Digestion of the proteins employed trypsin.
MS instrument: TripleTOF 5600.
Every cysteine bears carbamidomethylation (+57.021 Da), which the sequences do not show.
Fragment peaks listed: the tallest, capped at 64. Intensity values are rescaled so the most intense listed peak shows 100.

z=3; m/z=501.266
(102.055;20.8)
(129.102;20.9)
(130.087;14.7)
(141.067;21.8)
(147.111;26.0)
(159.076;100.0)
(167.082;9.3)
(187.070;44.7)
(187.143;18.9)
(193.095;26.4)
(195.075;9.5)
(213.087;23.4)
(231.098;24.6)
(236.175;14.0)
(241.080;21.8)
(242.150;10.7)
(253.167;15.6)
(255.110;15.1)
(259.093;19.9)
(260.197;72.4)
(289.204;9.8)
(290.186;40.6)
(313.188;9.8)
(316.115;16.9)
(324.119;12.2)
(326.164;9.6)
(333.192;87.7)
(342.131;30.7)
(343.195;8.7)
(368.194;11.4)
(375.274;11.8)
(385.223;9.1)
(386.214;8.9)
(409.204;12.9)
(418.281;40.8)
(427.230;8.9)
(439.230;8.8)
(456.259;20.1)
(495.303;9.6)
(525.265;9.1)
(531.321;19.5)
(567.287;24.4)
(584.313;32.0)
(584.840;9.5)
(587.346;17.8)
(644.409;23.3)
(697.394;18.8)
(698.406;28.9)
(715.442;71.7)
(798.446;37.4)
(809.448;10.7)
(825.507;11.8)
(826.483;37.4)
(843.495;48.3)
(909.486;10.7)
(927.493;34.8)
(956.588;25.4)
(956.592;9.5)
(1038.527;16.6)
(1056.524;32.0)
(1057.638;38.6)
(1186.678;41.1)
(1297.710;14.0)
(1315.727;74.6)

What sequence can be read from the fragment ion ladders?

Precursor neutral mass is 1500.776 Da (m/z 501.266, charge state 3+).

y series, C-terminal residue first, counted from water plus a proton (19.018):
y1 147.111: +128.093 = K
y2 260.197: +113.086 = L/I
y4 531.321: +271.124 = perhaps D + R (order unknown)
y5 644.409: +113.088 = L/I
y6 715.442: +71.033 = A
y7 843.495: +128.053 = Q
y8 956.588: +113.093 = L/I
y9 1057.638: +101.050 = T
y10 1186.678: +129.040 = E
y11 1315.727: +129.049 = E
Beyond the last y ion, up to the whole peptide (MH+): 186.06 = perhaps A + D, or E + G (order unknown)

b ions in order from the N-terminus, measured from a proton (1.007):
b? 187.070: +186.063 = perhaps W, or A + D, or E + G (order unknown)
b? 316.115: +129.045 = E

Partial sequence: {186.063}EETLQAL{271.124}LK. Each L may be isoleucine.

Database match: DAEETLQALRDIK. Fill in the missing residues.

186.063 = DA (calculated 186.064)
271.124 = RD (calculated 271.128)
Its calculated mass is 1500.778 Da, and the precursor gives 1500.776.

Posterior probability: 99%
Peak annotations: 102.055 (immonium E); 129.102 (y1-H2O); 130.087 (y1-NH3); 147.111 (y1); 159.076 (a2); 187.070 (b2); 213.087 (int. ET-H2O); 231.098 (int. ET); 241.080 (int. EE-H2O); 242.150 (int. LQ); 259.093 (int. EE); 260.197 (y2); 313.188 (int. LQA); 316.115 (b3); 343.195 (int. TLQ); 456.259 (int. ALRD); 531.321 (y4); 584.840 (y10-H2O++); 644.409 (y5); 698.406 (y6-NH3); 715.442 (y6); 825.507 (y7-H2O); 826.483 (y7-NH3); 843.495 (y7); 956.588 (y8); 1057.638 (y9); 1186.678 (y10); 1297.710 (y11-H2O); 1315.727 (y11)